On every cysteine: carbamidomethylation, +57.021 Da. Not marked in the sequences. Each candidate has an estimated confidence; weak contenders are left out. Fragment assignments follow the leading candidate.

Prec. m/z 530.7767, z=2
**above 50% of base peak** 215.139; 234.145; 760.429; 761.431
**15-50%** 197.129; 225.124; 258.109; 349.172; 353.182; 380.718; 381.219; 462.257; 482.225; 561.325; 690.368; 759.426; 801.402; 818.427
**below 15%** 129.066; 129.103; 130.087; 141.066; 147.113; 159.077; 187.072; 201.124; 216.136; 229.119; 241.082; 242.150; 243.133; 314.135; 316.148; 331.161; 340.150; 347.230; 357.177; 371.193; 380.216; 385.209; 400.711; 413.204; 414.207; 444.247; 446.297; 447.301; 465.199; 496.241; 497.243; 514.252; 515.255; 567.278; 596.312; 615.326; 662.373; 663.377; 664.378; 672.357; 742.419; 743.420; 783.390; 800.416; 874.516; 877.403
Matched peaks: y2 234.145, a2 215.139, y4 462.257, y6 690.368, y3 349.172, y5 561.325, b3-H2O 353.182, y7-NH3 801.402, y7 818.427, b2-H2O 225.124, QE internal 258.109, b4-H2O 482.225, y7-H2O^2+ 400.711, y1 147.113, y6-H2O 672.357, y1-H2O 129.103, y2-H2O 216.136, LQ internal 242.150, y7-H2O 800.416, b2 243.133, QEV internal 357.177, EV internal 229.119, y1-NH3 130.087, EV-CO internal 201.124, y4-H2O 444.247, y3-H2O 331.161, b3 371.193
Putative peptide: ELQEVLDSK
Estimated confidence: good
Other candidates: -
Modifications: none | Chemical formula: C45H77N11O18 | Calculated monoisotopic mass: 1059.5448 Da | Error: -5.6 ppm | Share of listed intensity explained: 52% | Bond coverage: 7 of 8 | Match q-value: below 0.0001 | Observed mass: 1059.539 Da
Probably co-isolated: ADIPTDVTVK/2 at m/z 529.79, with b2 187.072, y3 347.230, y4 446.297, y6 662.373, y7 759.426

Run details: The sample analysed here came from Moorella thermoacetica ATCC 39073. Sample details: strain: ATCC 39073. Proteolysis: trypsin. Acquired on Orbitrap Fusion Lumos with HCD.